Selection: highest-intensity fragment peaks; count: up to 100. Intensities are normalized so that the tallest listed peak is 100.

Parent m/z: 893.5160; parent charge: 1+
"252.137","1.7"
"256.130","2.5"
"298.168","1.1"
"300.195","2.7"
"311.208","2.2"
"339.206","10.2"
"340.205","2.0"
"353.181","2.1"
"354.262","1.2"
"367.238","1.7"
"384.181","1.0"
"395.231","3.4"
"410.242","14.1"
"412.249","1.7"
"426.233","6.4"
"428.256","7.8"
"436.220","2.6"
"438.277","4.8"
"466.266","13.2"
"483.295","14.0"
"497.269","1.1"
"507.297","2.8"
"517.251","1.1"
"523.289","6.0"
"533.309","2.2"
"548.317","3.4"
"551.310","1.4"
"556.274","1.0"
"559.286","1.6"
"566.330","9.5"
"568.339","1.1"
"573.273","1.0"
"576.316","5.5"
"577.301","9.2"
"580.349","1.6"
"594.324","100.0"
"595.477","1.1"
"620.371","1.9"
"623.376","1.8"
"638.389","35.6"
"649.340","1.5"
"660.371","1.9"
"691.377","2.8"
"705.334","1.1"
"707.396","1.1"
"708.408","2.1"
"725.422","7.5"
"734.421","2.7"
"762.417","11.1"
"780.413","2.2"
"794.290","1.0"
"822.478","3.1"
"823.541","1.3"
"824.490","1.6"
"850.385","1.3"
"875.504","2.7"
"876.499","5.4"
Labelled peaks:
b3 256.130
y3 300.195
int(PLQ) 339.206
int(PLQ) iso1 340.205
b4 353.181
int(PSPL) 395.231
y4-H2O 410.242
int(SPLQ) 426.233
y4 428.256
a5 438.277
b5 466.266
int(PLQPA) 507.297
int(PSPLQ) 523.289
a6 566.330
b6-H2O 576.316
b6-NH3 577.301
b6 594.324
y6 638.389
b7 691.377
y7-H2O 707.396
y7-NH3 708.408
y7 725.422
a8 734.421
b8 762.417
y8 822.478
prec-H2O 875.504
prec-NH3 876.499
Rank 1: APSPLQPAL, probability 0.99
Monoisotopic mass: 892.5018 Da; Error: +7.7 ppm; Explained intensity: 82%; Cleavages seen: 8 of 8; Source protein: Splicing factor YJU2 (YJU2, Q9BW85); Protein's organism: Homo sapiens; Neutral mass: 892.509 Da; Order taken from the database: none

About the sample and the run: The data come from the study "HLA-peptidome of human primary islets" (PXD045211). Sample organism: Homo sapiens. Sample details: material: pancreatic islets; clinical group: non-diabetic donor; treatment: none (untreated); extract: HLA class I-bound peptides (W6/32 immunoprecipitation). The peptides under study were measured in the absence of a protease digestion step. Spectrometer: timsTOF SCP.